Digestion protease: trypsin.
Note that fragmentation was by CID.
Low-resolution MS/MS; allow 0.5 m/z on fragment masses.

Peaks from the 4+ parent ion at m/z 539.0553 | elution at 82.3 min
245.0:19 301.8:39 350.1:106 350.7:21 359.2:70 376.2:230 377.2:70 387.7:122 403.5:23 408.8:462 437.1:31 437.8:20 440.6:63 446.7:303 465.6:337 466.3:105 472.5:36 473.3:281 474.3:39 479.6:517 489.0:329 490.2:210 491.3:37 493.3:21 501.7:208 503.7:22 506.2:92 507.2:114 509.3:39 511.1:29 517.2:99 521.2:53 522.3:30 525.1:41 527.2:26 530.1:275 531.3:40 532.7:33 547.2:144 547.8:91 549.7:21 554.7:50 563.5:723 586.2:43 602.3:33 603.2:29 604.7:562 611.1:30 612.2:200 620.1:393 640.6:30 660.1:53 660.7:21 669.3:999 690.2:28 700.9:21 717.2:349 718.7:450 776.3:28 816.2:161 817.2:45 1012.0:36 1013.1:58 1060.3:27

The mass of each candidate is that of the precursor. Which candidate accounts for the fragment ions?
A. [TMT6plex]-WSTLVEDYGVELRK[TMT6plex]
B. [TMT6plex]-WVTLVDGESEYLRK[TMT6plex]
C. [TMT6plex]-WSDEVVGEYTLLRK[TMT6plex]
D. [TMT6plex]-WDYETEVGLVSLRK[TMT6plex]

A
Looking at matched b and y ions, we get 17 for A, 3 for B, 6 for C and 6 for D.

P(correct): 0.99
Labelled peaks: 376.2 -> y1 | 377.2 -> y1 iso1 | 387.7 -> y4++ | 446.7 -> y9+++ | 465.6 -> y6++ | 473.3 -> b6++ | 479.6 -> y10+++ | 517.2 -> y11+++ | 547.2 -> y7++ | 586.2 -> b3-H2O | 604.7 -> y8++ | 612.2 -> b8++ | 669.3 -> y9++ | 690.2 -> b10++ | 717.2 -> b4 | 718.7 -> y10++ | 816.2 -> b5 | 817.2 -> b5 iso1 | 1060.3 -> b7